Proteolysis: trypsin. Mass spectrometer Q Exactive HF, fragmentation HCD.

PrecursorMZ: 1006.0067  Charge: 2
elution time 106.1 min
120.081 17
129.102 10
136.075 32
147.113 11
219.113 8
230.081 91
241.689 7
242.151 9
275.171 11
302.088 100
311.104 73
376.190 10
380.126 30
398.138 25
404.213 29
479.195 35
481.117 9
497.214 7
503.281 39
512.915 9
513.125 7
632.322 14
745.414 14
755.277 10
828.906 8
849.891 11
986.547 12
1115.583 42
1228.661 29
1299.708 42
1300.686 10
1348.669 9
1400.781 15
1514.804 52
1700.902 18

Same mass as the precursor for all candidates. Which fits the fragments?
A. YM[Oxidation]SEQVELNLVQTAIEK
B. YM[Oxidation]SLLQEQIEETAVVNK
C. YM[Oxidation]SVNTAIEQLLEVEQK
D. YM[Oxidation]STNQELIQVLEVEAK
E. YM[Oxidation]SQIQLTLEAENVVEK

YM[Oxidation]SVNTAIEQLLEVEQK, option C. The number of matched b and y ions is 4 for A, 4 for B, 14 for C, 4 for D and 4 for E.

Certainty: 0.99
Peak assignments: 147.113 [y1 +K]; 275.171 [y2 +Q]; 404.213 [y3 +E]; 503.281 [y4 +V]; 632.322 [y5 +E]; 745.414 [y6 +L]; 986.547 [y8 +QL]; 1115.583 [y9 +E]; 1228.661 [y10 +I]; 1299.708 [y11 +A]; 1514.804 [y13 +NT]; 1700.902 [y15 +SV]; 311.104 [b2 +YM[Oxidation]]; 398.138 [b3 +S]; 129.102 [y1-H2O]; 380.126 [b3-H2O]; 479.195 [b4-H2O]; 242.151 [internal QL]; 136.075 [immonium Y]